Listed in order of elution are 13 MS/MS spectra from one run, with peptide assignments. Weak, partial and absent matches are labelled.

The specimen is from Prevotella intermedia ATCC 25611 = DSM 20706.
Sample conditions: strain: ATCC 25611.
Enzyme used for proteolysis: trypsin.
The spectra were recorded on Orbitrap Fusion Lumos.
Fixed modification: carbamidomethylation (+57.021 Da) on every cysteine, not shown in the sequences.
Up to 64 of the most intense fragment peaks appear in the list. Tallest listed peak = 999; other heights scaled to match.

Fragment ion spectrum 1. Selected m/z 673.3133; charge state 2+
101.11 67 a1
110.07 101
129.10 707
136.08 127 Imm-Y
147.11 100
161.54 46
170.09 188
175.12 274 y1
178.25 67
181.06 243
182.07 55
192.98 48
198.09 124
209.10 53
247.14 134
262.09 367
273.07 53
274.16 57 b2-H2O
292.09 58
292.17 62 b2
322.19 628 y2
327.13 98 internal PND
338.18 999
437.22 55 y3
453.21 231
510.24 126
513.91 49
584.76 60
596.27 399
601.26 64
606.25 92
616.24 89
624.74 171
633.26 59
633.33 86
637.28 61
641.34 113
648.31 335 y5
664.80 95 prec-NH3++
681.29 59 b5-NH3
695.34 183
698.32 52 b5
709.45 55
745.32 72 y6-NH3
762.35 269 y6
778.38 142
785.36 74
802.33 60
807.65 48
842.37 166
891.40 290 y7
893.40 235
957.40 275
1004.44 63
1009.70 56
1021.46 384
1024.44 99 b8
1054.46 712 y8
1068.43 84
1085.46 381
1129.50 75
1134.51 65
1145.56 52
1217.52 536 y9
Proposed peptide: KYYENPNDFR
Certainty: 99%
Modified residues: none; Molecular formula: C61H84N16O19; Theoretical neutral mass: 1344.6099 Da; Precursor error: +1.6 ppm; Cleavages seen: 8 of 9; Measured neutral mass: 1344.612 Da; Peptide ends: one end was not made by the enzyme; Stretches of unproven order: P6-N7

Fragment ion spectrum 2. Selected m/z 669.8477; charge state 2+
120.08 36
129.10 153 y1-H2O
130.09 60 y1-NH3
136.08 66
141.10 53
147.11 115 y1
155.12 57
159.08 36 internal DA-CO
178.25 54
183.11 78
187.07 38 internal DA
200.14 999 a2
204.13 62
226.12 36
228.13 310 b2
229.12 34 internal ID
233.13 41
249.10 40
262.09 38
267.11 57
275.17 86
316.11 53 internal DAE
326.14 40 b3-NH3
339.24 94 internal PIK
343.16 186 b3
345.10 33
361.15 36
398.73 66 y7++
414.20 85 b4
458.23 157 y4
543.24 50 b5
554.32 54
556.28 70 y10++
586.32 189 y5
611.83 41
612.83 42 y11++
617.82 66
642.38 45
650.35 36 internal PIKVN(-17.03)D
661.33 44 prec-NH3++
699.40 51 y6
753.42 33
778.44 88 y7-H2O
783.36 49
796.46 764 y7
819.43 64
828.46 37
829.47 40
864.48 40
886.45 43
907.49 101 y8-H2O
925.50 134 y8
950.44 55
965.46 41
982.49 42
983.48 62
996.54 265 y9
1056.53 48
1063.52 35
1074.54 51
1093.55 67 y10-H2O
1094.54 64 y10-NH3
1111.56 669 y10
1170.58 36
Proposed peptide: NIDAEPIKVN(-17.03)DK
Certainty: 70%
Measured neutral mass: 1337.681 Da

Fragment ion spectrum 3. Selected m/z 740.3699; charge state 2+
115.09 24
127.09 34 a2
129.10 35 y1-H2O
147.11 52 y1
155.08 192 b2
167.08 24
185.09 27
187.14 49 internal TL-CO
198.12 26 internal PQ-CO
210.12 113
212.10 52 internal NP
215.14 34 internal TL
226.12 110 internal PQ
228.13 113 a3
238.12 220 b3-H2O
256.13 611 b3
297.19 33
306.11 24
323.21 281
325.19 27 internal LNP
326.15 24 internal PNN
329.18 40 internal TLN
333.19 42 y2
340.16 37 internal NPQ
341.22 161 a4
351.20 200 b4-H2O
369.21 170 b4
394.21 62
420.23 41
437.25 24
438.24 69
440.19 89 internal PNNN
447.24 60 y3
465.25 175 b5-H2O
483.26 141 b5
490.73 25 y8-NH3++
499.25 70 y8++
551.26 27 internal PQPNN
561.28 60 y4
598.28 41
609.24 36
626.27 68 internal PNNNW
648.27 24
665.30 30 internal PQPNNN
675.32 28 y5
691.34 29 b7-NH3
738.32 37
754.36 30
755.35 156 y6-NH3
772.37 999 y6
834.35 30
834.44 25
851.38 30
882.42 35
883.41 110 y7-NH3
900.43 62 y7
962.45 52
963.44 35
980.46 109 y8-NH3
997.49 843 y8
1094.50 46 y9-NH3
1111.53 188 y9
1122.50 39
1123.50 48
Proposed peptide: (+26.02)-AGTLNPQPNNNWK
Certainty: 85%
Modified residues: an acetaldehyde adduct on the N-terminus; Theoretical neutral mass: 1478.7266 Da; Precursor error: -0.9 ppm; Cleavages seen: 11 of 12; Measured neutral mass: 1478.725 Da; Stretches of unproven order: A1-G2

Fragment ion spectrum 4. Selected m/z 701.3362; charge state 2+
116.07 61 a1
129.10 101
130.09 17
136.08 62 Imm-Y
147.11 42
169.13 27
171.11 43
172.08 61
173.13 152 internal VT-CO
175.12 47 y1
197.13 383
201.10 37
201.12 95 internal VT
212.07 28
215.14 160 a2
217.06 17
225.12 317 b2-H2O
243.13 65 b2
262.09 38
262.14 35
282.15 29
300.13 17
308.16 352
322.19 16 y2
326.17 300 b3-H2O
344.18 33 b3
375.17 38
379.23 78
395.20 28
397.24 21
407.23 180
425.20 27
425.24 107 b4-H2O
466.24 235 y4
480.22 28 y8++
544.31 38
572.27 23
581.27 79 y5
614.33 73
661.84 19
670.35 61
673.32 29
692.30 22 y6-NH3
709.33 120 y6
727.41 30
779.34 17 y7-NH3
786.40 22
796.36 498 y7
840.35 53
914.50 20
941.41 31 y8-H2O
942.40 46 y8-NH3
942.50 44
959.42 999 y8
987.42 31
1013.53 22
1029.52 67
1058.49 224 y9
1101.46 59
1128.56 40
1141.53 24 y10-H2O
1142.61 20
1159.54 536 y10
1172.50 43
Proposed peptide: (+42.01)-TVTVYSQDGSFR
Certainty: 80%
Measured neutral mass: 1400.658 Da

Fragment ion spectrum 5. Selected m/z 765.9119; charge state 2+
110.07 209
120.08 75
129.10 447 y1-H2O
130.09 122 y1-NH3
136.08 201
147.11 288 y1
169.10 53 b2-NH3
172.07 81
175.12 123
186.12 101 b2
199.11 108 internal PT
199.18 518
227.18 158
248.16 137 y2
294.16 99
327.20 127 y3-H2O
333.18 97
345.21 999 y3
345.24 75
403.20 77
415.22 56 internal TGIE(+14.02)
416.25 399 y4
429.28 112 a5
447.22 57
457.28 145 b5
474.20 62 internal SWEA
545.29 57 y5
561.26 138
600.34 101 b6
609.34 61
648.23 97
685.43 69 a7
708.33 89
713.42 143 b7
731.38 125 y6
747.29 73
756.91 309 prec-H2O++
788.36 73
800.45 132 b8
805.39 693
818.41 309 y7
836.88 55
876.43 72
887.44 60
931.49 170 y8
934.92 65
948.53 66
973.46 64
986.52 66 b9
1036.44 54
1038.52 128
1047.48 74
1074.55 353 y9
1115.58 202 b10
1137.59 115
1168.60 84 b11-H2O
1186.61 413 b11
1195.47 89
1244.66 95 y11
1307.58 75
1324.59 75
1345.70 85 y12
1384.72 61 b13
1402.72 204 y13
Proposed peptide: KGTGIE(+14.02)LSWEAPTK
Certainty: 45%
Other contenders: KGTGIE(+14.02)ISWEAPTK [45%]
The I/L forms fit the peaks equally well.
Measured neutral mass: 1529.809 Da

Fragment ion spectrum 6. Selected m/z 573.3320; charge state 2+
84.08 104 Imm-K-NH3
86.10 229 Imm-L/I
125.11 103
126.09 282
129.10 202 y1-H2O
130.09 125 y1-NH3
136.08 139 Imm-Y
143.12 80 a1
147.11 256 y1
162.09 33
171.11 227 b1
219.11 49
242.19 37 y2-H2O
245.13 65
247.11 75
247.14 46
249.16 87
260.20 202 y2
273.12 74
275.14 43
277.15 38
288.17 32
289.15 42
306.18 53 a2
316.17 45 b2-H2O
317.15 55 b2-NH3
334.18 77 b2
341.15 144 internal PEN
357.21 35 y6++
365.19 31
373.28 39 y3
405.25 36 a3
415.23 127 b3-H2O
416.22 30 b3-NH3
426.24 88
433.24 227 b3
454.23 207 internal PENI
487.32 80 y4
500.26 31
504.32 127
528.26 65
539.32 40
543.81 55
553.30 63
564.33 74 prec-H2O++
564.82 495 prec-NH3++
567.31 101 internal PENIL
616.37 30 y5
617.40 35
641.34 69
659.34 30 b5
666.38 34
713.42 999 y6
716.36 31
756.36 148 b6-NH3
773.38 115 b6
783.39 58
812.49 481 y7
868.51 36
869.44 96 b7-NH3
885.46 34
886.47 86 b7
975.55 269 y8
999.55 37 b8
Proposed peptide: (+42.01)-KYVPENILK
Certainty: 90%
Modified residues: acetylation on the N-terminus; Molecular formula: C54H88N12O15; Theoretical neutral mass: 1144.6492 Da; Precursor error: +0.2 ppm; Cleavages seen: 8 of 8; Measured neutral mass: 1144.649 Da; Stretches of unproven order: none

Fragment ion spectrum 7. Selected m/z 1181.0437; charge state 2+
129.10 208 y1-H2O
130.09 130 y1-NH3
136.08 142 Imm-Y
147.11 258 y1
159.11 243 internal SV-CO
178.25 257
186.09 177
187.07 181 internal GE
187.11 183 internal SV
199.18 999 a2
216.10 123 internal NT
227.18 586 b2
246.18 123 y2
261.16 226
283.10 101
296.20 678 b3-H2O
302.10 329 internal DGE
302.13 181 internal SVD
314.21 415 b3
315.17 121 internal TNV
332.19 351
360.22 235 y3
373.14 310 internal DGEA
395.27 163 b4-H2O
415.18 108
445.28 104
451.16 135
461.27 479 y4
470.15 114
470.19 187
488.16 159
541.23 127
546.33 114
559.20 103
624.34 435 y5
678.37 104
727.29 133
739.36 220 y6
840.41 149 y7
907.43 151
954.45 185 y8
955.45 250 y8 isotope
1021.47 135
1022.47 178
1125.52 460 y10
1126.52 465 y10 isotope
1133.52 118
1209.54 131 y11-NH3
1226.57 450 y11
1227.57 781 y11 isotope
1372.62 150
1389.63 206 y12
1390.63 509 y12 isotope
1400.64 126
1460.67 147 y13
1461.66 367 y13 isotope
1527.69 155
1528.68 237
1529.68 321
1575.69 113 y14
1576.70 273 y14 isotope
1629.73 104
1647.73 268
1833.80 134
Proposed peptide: LISVDGEADAYTGNNTDYTNVK picked at isotope +1
Certainty: 15%
Other contenders: LISVDGEADAYTGN(+0.98)NTDYTNVK [15%]
Measured neutral mass: 2360.073 Da (M+1 peak)

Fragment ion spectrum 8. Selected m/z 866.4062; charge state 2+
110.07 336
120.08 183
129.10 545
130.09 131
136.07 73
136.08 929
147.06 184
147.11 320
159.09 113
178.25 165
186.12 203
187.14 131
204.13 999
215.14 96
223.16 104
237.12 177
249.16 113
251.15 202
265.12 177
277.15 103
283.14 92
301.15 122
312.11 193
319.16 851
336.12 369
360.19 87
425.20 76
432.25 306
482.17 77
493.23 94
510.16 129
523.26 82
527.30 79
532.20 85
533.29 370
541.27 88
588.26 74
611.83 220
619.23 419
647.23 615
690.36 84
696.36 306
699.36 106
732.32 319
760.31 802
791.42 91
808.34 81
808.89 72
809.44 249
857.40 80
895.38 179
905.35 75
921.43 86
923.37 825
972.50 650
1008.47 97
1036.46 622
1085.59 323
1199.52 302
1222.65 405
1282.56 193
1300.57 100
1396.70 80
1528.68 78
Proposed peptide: none found
Measured neutral mass: 1730.798 Da

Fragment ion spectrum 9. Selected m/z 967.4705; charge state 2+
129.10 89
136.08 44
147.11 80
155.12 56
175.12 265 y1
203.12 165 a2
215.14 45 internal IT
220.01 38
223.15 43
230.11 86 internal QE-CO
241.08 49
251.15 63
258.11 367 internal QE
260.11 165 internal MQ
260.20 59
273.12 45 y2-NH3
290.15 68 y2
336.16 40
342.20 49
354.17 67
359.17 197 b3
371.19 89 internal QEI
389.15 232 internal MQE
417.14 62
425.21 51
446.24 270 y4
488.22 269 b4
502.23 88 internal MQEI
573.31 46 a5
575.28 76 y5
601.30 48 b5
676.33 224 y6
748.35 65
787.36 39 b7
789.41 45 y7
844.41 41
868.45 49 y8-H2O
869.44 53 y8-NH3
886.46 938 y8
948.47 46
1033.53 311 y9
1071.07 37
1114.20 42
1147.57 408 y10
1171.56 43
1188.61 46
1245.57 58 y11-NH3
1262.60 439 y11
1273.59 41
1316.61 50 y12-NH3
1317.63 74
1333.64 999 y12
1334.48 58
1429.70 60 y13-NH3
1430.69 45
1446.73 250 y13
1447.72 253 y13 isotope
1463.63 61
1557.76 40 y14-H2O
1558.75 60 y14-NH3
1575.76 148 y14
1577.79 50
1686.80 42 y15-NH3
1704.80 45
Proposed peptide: VMQEIADNFPITEGVDR
Certainty: 99%
Modified residues: none; Molecular formula: C83H132N22O29S; Theoretical neutral mass: 1932.9251 Da; Precursor error: +0.7 ppm; Cleavages seen: 13 of 16; Measured neutral mass: 1932.926 Da; Peptide ends: one end was not made by the enzyme; Stretches of unproven order: V1-Q3, G14-V15

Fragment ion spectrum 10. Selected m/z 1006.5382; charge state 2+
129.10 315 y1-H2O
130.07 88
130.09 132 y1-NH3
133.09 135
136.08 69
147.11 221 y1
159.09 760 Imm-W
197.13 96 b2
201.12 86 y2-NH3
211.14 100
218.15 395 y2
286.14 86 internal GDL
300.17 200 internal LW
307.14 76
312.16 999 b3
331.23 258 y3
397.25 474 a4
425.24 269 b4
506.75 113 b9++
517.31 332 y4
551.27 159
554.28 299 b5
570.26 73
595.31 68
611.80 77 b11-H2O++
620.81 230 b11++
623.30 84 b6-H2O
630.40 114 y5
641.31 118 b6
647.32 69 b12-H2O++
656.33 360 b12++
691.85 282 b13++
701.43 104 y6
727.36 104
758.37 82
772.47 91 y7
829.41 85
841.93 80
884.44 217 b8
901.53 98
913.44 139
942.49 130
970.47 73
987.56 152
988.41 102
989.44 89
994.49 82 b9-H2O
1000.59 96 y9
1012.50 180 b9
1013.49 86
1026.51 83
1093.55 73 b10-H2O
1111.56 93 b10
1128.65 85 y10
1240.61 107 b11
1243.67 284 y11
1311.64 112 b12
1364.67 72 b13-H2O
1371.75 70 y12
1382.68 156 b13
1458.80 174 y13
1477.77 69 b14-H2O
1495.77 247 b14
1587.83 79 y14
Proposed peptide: (+26.02)-LGDLESKDQVEAALWIAK
Certainty: 75%
Measured neutral mass: 2011.062 Da

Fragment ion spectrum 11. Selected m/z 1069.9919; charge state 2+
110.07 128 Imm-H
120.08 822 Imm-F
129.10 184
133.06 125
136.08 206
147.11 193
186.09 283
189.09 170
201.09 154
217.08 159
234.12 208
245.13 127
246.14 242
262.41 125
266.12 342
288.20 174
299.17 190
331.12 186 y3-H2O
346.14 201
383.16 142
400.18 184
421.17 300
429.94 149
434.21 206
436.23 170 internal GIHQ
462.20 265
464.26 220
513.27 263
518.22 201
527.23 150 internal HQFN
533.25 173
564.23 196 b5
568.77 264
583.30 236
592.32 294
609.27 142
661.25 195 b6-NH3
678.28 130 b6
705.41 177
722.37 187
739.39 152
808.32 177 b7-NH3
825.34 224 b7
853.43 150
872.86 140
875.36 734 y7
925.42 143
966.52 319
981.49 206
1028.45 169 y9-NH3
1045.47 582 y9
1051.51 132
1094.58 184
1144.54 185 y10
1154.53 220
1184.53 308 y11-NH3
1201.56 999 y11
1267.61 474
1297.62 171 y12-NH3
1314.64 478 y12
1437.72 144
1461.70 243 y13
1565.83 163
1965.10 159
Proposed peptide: ETFGENFIGVGIHQFNQSD
Certainty: 90%
Modified residues: none; Molecular formula: C95H135N25O32; Theoretical neutral mass: 2137.9705 Da; Precursor error: -0.6 ppm; Cleavages seen: 7 of 18; Measured neutral mass: 2137.969 Da; Peptide ends: one end was not made by the enzyme; Stretches of unproven order: E1-E5, G11-I12, H13-D19

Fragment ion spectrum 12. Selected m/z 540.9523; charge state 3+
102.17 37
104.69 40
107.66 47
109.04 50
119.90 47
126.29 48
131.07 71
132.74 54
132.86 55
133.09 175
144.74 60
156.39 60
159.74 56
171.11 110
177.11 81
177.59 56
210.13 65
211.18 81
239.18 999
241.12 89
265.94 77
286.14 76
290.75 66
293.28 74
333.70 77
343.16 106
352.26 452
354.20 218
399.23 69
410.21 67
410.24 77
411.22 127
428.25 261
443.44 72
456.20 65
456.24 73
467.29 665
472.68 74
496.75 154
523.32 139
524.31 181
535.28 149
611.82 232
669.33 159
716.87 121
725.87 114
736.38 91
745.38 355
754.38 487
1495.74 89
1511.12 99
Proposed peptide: no reliable match
Measured neutral mass: 1619.835 Da

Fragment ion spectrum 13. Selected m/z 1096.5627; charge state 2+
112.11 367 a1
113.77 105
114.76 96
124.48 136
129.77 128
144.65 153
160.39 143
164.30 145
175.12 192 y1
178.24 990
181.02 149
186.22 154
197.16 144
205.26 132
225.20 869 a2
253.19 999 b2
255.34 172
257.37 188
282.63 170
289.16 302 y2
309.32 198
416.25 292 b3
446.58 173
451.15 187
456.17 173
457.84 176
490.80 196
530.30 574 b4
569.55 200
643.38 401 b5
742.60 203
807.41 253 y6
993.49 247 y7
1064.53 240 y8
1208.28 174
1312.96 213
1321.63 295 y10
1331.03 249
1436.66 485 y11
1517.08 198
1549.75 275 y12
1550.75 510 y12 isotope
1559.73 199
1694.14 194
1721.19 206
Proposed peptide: (+26.02)-IIYNILDEQAWNQYLNR
Certainty: 90%
Modified residues: an acetaldehyde adduct on the N-terminus; Theoretical neutral mass: 2191.1062 Da; Precursor error: +2.1 ppm; Cleavages seen: 11 of 16; Measured neutral mass: 2191.111 Da; Stretches of unproven order: I1-I2, E8-Q9, N12-L15